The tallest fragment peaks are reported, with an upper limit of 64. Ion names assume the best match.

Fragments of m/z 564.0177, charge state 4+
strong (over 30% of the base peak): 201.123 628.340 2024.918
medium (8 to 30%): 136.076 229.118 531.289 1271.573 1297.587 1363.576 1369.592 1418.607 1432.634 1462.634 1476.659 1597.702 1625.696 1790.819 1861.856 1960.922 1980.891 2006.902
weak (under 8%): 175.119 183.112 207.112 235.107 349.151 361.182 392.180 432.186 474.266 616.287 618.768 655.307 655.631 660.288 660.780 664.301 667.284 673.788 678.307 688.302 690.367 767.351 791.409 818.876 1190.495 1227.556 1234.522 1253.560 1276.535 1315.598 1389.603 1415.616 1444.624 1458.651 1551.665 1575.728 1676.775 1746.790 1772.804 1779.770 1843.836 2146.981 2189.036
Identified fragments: none
Call: unidentified
Observed mass: 2252.042 Da

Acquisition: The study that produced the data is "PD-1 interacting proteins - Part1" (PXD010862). The sample was obtained from Mus musculus. Sample conditions: material: CD4+ effector T cells; extract: Strep-Tactin affinity purification of PD-1 complexes. Proteins were proteolysed with trypsin. Measured on Orbitrap Fusion Lumos. Charge deconvolution was applied to those fragments whose charge was readable.